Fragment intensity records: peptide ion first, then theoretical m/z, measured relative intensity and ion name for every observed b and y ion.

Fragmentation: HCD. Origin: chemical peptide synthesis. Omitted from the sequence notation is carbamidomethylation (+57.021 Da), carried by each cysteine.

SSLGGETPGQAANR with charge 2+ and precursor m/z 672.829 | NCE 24
175.071(30) [b2+] 175.119(20) [y1+]
288.155(20) [b3+] 289.162(50) [y2+]
345.177(70) [b4+] 357.188(50) [y7++]
360.199(60) [y3+] 402.198(30) [b5+]
407.712(30) [y8++] 431.236(100) [y4+]
500.744(10) [y10++] 529.255(100) [y11++]
531.241(100) [b6+] 559.295(20) [y5+]
585.797(250) [y12++] 616.316(40) [y6+]
629.313(20) [y13++] 632.289(220) [b7+]
713.369(999) [y7+] 814.417(340) [y8+]
914.421(30) [b10+] 943.459(80) [y9+]
985.458(20) [b11+] 1000.481(140) [y10+]
1056.496(10) [b12+] 1057.502(230) [y11+]
1170.586(20) [y12+]

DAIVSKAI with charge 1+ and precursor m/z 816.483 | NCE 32
187.071(170) [b2+] 300.155(999) [b3+]
331.234(240) [y3+] 399.224(300) [b4+]
418.266(280) [y4+] 486.256(90) [b5+]
517.334(140) [y5+] 614.351(40) [b6+]
685.388(230) [b7+] 701.456(20) [y7+]

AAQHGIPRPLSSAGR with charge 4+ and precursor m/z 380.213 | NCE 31
143.081(100) [b2+] 175.119(120) [y1+]
232.140(110) [y2+] 303.178(120) [y3+]
344.193(30) [y7++] 390.210(120) [y4+]
416.570(460) [y12+++] 422.243(40) [y8++]
465.220(40) [b5+] 470.770(969) [y9++]
477.242(100) [y5+] 482.936(70) [y14+++]
521.301(30) [b10++] 527.312(100) [y10++]
555.823(999) [y11++] 578.305(10) [b6+]
590.326(30) [y6+] 624.352(500) [y12++]
687.378(250) [y7+] 688.381(100) [y13++]

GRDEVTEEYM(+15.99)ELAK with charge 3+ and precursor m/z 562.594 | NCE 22
147.113(210) [y1+] 218.150(300) [y2+]
279.138(50) [b5++] 304.160(30) [y5++]
329.661(360) [b6++] 331.234(70) [y3+]
385.691(370) [y6++] 394.183(220) [b7++]
450.213(170) [y7++] 458.199(160) [b4+]
458.704(300) [b8++] 460.277(190) [y4+]
514.734(140) [y8++] 540.236(80) [b9++]
557.268(999) [b5+] 565.258(290) [y9++]
607.312(400) [y5+] 613.753(70) [b10++]
658.315(450) [b6+] 678.275(110) [b11++]
734.817(80) [b12++] 770.375(739) [y6+]
787.358(360) [b7+] 899.418(529) [y7+]
916.401(220) [b8+] 1028.460(230) [y8+]
1079.464(20) [b9+] 1129.508(50) [y9+]
1355.542(10) [b11+]

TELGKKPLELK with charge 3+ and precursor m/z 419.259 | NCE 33
147.113(509) [y1+] 231.098(879) [b2+]
260.197(609) [y2+] 300.192(210) [y5++]
344.182(30) [b3+] 364.239(40) [y6++]
389.239(140) [y3+] 428.287(80) [y7++]
456.797(490) [y8++] 502.324(140) [y4+]
513.340(739) [y9++] 577.861(120) [y10++]
599.376(999) [y5+] 657.393(10) [b6+]
727.471(340) [y6+] 855.566(30) [y7+]
912.588(140) [y8+]